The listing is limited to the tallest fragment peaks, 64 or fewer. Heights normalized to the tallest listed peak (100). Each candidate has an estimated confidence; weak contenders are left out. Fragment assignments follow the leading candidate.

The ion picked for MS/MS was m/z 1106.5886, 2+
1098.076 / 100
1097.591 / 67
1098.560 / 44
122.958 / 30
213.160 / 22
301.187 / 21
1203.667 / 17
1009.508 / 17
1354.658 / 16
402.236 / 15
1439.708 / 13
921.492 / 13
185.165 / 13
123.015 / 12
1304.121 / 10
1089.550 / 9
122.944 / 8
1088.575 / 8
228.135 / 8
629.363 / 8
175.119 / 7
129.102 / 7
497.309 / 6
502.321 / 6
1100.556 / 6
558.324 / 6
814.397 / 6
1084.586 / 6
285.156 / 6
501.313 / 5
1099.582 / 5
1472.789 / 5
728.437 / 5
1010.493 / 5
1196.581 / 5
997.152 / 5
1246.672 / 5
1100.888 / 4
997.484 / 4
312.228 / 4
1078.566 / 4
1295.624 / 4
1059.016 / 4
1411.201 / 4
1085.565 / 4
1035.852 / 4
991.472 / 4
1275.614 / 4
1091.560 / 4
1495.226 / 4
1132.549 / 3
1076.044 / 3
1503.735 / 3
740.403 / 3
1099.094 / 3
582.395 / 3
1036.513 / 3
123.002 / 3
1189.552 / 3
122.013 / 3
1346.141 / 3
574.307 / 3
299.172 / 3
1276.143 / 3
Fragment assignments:
m/z 175.119: y1 +R
m/z 1203.667: y12
m/z 921.492: y19^2
m/z 740.403: b7
m/z 1009.508: b10 +PGD
m/z 1098.076: parent-NH3^2
Best candidate: QLEGVGRPGDLLVGLSTSGNSR (low)

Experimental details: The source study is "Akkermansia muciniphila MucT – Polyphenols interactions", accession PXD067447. Taxon: Akkermansia muciniphila ATCC BAA-835. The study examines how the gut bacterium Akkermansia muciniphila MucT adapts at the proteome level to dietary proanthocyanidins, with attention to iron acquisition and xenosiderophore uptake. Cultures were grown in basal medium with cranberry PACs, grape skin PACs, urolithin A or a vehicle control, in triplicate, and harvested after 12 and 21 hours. Proteins were digested with trypsin. The mass spectrometer used was Orbitrap Exploris 480, with HCD as the fragmentation method.